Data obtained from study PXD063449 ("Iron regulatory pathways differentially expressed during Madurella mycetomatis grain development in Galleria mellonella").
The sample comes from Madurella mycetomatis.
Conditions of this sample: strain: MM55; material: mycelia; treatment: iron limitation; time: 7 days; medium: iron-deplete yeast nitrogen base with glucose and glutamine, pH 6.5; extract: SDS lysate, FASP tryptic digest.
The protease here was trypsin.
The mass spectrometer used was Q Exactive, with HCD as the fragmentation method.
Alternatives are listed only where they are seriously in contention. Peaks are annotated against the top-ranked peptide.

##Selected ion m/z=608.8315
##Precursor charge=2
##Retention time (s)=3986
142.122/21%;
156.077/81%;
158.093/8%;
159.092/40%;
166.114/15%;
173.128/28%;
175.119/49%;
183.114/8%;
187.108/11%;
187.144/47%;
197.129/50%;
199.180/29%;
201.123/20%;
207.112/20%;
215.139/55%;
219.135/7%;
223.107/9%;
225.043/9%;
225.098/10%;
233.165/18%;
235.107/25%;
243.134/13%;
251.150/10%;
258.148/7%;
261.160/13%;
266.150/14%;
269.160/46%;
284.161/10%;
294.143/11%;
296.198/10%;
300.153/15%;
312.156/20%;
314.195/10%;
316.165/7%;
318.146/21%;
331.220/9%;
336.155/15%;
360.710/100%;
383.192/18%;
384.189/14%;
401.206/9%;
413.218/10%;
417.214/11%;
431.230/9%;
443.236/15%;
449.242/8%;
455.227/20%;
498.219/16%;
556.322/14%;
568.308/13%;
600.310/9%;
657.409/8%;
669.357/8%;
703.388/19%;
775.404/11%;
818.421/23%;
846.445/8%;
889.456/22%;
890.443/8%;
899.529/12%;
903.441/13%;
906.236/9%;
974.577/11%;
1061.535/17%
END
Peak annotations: 156.077 is y1 | 269.160 is y2 | 384.189 is y3 | 455.227 is y4 | 568.308 is y5 | 669.357 is y6 | 215.139 is b2 | 251.150 is y2-H2O | 197.129 is b2-H2O | 296.198 is b3-H2O | 187.144 is a2 | 300.153 is IAD internal | 318.146 is SFT-H2O internal | 336.155 is SFT internal | 401.206 is TIAD internal | 449.242 is SFTI internal
Sequence: ITVSFTIADLH [very strong]
Monoisotopic mass: 1215.6499 Da
Precursor error: -1.2 ppm
Intensity explained: 34%
Bond coverage: 7 of 10
Protein: Mitochondrial acidic protein mam33 (MMYC01_208222, A0A175VTP0)
Position in protein: 123-133
Measured neutral mass: 1215.648 Da
Stretches of unproven order: I1-T2, V3-F5